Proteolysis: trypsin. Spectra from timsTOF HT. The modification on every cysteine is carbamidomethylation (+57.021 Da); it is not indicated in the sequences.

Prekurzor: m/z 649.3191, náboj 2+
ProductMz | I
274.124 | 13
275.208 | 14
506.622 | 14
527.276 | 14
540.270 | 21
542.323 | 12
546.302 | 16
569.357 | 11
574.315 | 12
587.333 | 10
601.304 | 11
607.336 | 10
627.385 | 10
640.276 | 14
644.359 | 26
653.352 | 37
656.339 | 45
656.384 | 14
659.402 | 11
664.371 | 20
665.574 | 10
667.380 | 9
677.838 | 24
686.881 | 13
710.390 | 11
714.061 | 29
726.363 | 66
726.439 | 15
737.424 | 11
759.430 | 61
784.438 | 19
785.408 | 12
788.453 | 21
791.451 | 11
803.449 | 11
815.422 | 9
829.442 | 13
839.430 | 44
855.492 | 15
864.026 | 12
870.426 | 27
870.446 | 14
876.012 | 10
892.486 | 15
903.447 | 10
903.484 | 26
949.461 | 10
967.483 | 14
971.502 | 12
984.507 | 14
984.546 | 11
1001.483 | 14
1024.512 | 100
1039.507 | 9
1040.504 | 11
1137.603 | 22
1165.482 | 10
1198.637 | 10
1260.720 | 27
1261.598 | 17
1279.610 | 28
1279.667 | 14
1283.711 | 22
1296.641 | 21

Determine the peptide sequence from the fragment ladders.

Precursor m/z 649.3191 at 2+ works out to 1296.624 Da neutral mass.

The y-ion series, read from the C-terminus, with a start of 19.018 (water plus a proton):
y 540.270: +521.252 = an unassigned stretch
y 653.352: +113.082 = L/I
y 839.430: +186.078 = W
y 967.483: +128.053 = Q
y 1024.512: +57.029 = G
y 1137.603: +113.091 = L/I
Gap from the last y ion to MH+: 160.03 = C(+57.02)

Together the steps give CLGQWL<gap 521.252>, with each open stretch written as its mass. L = Leu or Ile.

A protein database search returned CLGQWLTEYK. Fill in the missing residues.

521.252 = TEYK (calculated 521.249)
Whole peptide: calculated 1296.617 Da, measured 1296.624.

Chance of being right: 99%
Interpreted peaks: {"274.124": "b2", "540.270": "y4", "653.352": "y5", "839.430": "y6", "967.483": "y7", "1024.512": "y8", "1137.603": "y9"}